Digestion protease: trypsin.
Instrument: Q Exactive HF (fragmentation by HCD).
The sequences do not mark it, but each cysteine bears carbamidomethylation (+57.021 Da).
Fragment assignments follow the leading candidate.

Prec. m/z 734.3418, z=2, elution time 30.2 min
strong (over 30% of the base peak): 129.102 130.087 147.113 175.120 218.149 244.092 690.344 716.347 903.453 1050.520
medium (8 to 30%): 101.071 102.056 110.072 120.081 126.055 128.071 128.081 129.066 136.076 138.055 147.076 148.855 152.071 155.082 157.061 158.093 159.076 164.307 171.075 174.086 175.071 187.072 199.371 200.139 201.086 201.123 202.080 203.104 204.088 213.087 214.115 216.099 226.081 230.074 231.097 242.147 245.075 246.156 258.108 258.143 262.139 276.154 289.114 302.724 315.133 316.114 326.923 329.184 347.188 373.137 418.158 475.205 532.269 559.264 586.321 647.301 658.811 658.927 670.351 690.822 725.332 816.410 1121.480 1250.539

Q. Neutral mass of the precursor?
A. In daltons, 1466.669, from (m/z − 1.00728) × 2.

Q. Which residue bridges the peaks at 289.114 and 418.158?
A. Measured gap 129.044 versus residue mass 129.043: a match to glutamate (E).

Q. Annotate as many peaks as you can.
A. 147.113 [y1], 218.149 [y2], 347.188 [y3], 559.264 [y5], 816.410 [y7], 903.453 [y8], 1050.520 [y9], 647.301 [y11 2+], 690.822 [y12 2+], 175.071 [b2], 289.114 [b3], 418.158 [b4], 1121.480 [b10], 1250.539 [b11], 129.102 [y1-H2O], 130.087 [y1-NH3], 200.139 [y2-H2O], 201.123 [y2-NH3], 329.184 [y3-H2O], 157.061 [b2-H2O], 147.076 [a2], 725.332 [p-H2O 2+], 316.114 [internal-DEA], 102.056 [Imm-E], 120.081 [Imm-F]

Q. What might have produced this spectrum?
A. SSNEFSTRPDEAK
Confidence: very high